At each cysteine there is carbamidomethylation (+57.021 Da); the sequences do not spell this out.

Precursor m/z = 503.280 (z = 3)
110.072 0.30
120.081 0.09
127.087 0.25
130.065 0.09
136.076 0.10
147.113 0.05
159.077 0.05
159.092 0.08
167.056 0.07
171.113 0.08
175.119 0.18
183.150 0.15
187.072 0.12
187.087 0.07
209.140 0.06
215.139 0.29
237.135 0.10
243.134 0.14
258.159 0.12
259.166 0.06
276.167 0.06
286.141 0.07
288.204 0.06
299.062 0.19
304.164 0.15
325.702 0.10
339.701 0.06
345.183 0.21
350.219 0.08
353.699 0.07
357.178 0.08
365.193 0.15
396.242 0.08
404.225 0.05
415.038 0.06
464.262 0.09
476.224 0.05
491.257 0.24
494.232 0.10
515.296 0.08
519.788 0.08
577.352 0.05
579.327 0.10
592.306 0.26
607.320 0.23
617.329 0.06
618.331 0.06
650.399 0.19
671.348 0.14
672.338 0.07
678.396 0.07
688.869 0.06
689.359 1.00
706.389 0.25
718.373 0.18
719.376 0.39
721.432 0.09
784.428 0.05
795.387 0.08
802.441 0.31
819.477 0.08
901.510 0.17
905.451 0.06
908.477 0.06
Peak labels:
* 689.359 = y6
* 802.441 = y7
* 110.072 = immonium H
* 215.139 = a2
* 592.306 = y5
* 706.389 = b6
* 491.257 = y4
* 607.320 = b5
* 345.183 = y6^2
* 175.119 = y1
* 901.510 = y8
* 365.193 = int(NLH)
* 304.164 = b5^2
* 243.134 = b2
* 671.348 = y6-18
* 258.159 = y2-18
* 579.327 = a5
* 237.135 = int(HV)
* 494.232 = int(ENLH)
* 464.262 = int(NLHV)
* 350.219 = int(LHV)
* 819.477 = b7
* 519.788 = y9^2
* 357.178 = b3
* 353.699 = b6^2
* 678.396 = a6
* 286.141 = int(PTS)
* 672.338 = y6-17
* 276.167 = y2
* 688.869 = y12-18^2
* 209.140 = int(HV-28)
* 404.225 = y3
* 784.428 = y7-18
Leading candidate: LENLHVLPTSQTR
Posterior probability: 0.99
Alternative assignments: none close
Mods: none
Monoisotopic mass: 1506.8154 Da
Share of listed intensity explained: 63%
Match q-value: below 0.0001
Stretches of unproven order: L1-E2

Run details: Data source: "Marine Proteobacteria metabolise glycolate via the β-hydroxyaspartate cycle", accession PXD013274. Taxonomy: Paracoccus denitrificans PD1222. Recorded for this sample: strain: PD1222; material: cells; time: mid-exponential phase; extract: SDS lysate, tryptic peptides (SP3). Enzyme: trypsin. Acquired on Q Exactive.